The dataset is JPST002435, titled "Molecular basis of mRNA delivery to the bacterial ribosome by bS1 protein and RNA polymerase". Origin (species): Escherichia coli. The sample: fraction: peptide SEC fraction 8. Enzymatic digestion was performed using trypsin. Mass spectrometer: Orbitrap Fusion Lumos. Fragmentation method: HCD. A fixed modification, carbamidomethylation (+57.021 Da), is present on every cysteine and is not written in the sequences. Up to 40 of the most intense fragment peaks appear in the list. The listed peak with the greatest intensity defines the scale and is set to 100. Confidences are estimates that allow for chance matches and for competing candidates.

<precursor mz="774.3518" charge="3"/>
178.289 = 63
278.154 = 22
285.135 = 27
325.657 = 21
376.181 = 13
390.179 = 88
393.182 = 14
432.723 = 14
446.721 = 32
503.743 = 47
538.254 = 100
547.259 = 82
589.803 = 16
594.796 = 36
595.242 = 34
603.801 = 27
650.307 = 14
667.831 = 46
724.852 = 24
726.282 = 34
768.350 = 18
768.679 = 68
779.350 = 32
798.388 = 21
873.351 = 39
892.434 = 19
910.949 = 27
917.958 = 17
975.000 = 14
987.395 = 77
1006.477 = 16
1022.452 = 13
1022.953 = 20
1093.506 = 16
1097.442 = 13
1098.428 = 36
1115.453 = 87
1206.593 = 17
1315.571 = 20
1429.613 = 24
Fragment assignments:
278.154 y2
285.135 b2
325.657 b5++
390.179 b6++
393.182 y3
446.721 b7++
503.743 b8++
538.254 b9-H2O++
547.259 b9++
594.796 b10-H2O++
595.242 y5
603.801 b10++
650.307 b5
667.831 b11++
724.852 b12++
726.282 y6
768.350 precursor-H2O+++
768.679 precursor-NH3+++
779.350 b6
798.388 b13++
873.351 y7
892.434 b7
987.395 y8
1006.477 b8
1022.452 b17++
1022.953 b17++ M+1
1093.506 b9
1097.442 y9-H2O
1098.428 y9-NH3
1115.453 y9
1206.593 b10
1315.571 y11
1429.613 y12
Assignment: HFIDHEINSIQNFMSDDMK (99%)
Modifications: none
Chemical formula: C100H149N27O33S2
Matched intensity: 88%
Bond coverage: 13 of 18
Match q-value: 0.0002
Source protein: S-adenosylmethionine decarboxylase proenzyme (speD, P0A7F7)
Species: Escherichia coli
Precursor neutral mass: 2320.034 Da
Stretches of unproven order: H1-F2, I3-H5, S15-D16, M18-K19